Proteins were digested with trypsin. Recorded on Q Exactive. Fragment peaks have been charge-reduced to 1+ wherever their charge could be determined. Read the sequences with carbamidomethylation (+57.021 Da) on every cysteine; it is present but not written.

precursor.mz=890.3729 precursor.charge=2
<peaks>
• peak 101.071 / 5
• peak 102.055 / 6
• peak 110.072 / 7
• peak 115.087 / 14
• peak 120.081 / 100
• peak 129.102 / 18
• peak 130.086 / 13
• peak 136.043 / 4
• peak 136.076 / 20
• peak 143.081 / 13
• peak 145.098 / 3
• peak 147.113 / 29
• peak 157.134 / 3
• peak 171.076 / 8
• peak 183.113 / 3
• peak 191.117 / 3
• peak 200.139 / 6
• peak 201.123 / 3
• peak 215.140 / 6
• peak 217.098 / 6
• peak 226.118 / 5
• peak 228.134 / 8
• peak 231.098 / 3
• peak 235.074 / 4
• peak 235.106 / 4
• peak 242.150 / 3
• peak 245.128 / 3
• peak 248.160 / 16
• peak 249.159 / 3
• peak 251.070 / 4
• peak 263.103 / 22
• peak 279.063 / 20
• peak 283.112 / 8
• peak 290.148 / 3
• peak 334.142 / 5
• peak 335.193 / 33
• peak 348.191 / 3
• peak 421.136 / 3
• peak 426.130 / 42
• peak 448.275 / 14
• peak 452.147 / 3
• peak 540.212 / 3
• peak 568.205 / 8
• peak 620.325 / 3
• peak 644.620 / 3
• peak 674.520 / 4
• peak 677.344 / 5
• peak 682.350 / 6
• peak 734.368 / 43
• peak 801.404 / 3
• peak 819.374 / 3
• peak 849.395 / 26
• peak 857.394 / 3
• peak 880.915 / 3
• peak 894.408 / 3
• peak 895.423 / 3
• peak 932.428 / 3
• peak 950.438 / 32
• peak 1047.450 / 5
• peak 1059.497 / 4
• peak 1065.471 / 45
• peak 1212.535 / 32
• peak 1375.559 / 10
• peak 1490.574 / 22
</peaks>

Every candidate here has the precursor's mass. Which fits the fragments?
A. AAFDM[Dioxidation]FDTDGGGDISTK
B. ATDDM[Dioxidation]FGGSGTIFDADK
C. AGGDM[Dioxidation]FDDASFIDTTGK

Choice A, AAFDM[Dioxidation]FDTDGGGDISTK.

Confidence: high
Annotation:
* 115.087 = a2
* 120.081 = imm. F
* 129.102 = y1-18
* 130.086 = y1-17
* 143.081 = b2
* 147.113 = y1
* 183.113 = int. IS-18
* 201.123 = int. IS
* 235.106 = int. FD-28
* 248.160 = y2
* 251.070 = int. DM[Dioxidation]-28
* 263.103 = int. FD
* 279.063 = int. DM[Dioxidation]
* 290.148 = b3
* 335.193 = y3
* 426.130 = int. FDM[Dioxidation]
* 448.275 = y4
* 540.212 = a5
* 568.205 = b5
* 620.325 = y6
* 677.344 = y7
* 734.368 = y8
* 849.395 = y9
* 932.428 = y10-18
* 950.438 = y10
* 1047.450 = y11-18
* 1065.471 = y11
* 1212.535 = y12
* 1375.559 = y13
* 1490.574 = y14